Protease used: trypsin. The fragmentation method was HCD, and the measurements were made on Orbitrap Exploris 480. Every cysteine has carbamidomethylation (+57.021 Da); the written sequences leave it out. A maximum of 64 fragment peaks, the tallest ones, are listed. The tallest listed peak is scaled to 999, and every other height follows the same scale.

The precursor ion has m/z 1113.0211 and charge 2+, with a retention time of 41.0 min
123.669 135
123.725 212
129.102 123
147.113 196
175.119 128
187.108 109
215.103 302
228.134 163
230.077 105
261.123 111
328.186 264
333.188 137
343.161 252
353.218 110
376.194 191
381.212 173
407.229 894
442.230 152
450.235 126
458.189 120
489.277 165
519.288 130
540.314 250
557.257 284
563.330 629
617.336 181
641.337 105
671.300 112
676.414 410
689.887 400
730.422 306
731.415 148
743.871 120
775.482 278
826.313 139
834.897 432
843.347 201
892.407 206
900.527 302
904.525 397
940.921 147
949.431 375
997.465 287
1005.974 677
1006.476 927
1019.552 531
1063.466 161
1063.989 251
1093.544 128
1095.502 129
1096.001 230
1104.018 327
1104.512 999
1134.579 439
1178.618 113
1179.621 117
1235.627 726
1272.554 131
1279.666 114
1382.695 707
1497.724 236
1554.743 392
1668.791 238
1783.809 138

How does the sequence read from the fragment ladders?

The neutral mass is 2224.028 Da for the 2+ precursor at m/z 1113.0211.

In the y series, reading runs from the C-terminus and begins at water plus a proton (19.018):
y1 147.113: +128.095 = K
y3 407.229: +260.116 = a gap consistent with L/I + M(+15.99), or P + Y
y4 563.330: +156.101 = R
y5 676.414: +113.084 = L/I
y6 775.482: +99.068 = V
y7 904.525: +129.043 = E
y8 1019.552: +115.027 = D
y9 1134.579: +115.027 = D
y10 1235.627: +101.048 = T
y11 1382.695: +147.068 = F
y12 1497.724: +115.029 = D
y13 1554.743: +57.019 = G
y14 1668.791: +114.048 = N
y15 1783.809: +115.018 = D
Interval from the last y ion to the full peptide (MH+): 441.23 = residues not identified by this step

b series, read from the N-terminus, beginning at a proton (1.007):
b2 215.103: +214.096 = a gap consistent with D + V
b3 328.186: +113.083 = L/I
b4 442.230: +114.044 = N
b5 557.257: +115.027 = D
b6 671.300: +114.043 = N
b8 843.347: +172.047 = a gap consistent with D + G

What the steps support is (214.096 Da)LNDNGDFTDDEVLR(260.116 Da)K; they leave the rest open. L = Leu or Ile.

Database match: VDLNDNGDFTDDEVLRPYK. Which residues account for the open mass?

The gap of 214.096 is VD, calculated 214.095.
The gap of 260.116 is PY, calculated 260.116.
The whole peptide comes to 2224.028 Da, against 2224.028 measured.

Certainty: 99%
Ions assigned:
ion	m/z
precursor-NH3^2+	1104.512
y17^2+ M+1	1006.476
y3	407.229
y10	1235.627
y11	1382.695
y17^2+	1005.974
y4	563.330
y8	1019.552
y9	1134.579
y14^2+	834.897
y5	676.414
y7	904.525
y13	1554.743
y16^2+	949.431
precursor-H2O^2+	1104.018
b2	215.103
y17-NH3^2+	997.465
b5	557.257
y6	775.482
b3	328.186
int DLN	343.161
y14	1668.791
y12	1497.724
y15^2+	892.407
b8	843.347
y1	147.113
int LN	228.134
b4	442.230
y16-NH3^2+	940.921
b8-NH3	826.313
y15	1783.809
y1-H2O	129.102
int DLND	458.189
b6	671.300
int PY	261.123
a2	187.108
int ND	230.077